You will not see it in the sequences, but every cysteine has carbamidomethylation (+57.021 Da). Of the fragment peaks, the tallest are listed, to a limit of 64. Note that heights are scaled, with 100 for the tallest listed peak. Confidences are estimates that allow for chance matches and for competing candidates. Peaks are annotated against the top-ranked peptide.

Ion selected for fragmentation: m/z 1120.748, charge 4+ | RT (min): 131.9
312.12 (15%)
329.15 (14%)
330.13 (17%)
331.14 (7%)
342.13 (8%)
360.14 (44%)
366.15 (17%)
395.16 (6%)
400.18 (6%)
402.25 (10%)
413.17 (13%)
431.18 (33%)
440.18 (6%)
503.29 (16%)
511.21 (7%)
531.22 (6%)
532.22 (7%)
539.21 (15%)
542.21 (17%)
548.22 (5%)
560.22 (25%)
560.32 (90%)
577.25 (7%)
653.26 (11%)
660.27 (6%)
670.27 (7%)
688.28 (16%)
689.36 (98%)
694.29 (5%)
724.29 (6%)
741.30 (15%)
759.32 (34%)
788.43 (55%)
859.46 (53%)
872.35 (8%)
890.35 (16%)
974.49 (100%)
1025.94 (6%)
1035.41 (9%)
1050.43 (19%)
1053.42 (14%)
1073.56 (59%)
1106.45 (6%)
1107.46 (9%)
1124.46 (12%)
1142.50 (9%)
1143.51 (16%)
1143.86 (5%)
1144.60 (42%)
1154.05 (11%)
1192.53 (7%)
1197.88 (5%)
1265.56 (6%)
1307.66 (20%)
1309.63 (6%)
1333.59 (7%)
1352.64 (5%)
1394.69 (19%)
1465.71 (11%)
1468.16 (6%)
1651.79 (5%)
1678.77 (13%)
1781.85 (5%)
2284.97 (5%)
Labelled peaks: [(974.49, "y9"), (689.36, "y6"), (560.32, "y5"), (1073.56, "y10"), (788.43, "y7"), (859.46, "y8"), (360.14, "b3"), (1144.60, "y11"), (759.32, "b7"), (431.18, "b4"), (560.22, "b5"), (1307.66, "y12"), (1394.69, "y13"), (366.15, "internal AMY"), (542.21, "b5-H2O"), (330.13, "internal EEA"), (688.28, "b6"), (503.29, "y4"), (890.35, "b8"), (539.21, "internal PYYD"), (741.30, "b7-H2O"), (312.12, "internal EEA-H2O"), (329.15, "internal AEQ"), (1053.42, "b9"), (413.17, "b4-H2O"), (1678.77, "y29++"), (1124.46, "b10"), (653.26, "internal PYYDN"), (1154.05, "y21++"), (402.25, "y3"), (1107.46, "b10-H2O iso1"), (1035.41, "b9-H2O"), (342.13, "b3-H2O"), (872.35, "b8-H2O"), (331.14, "internal QAM"), (532.22, "a5"), (670.27, "b6-H2O"), (1106.45, "b10-H2O"), (400.18, "internal AEQA"), (1651.79, "y16"), (1352.64, "y24++")]
Assignment: TEEAEQAMYAPYYDNPYHPWKDEGEASYAVDAVEGTVQR
Confidence in the match: secure
Molecular formula: C198H279N49O69S
Bond coverage: 22 of 38
From protein: Large ribosomal subunit protein uL4m (LtaPh_1112600, A0A640KBE3)
Position in protein: 407-445
Residues the ladder does not order: T1-E3, P11-N15, P16-H18, P19-E23, G24-A26, V37-R39

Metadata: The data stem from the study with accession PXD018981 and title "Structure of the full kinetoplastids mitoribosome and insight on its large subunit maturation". The study's record names Leishmania tarentolae and Trypanosoma cruzi cruzi. Digestion was done with trypsin. Acquisition was done on Q Exactive.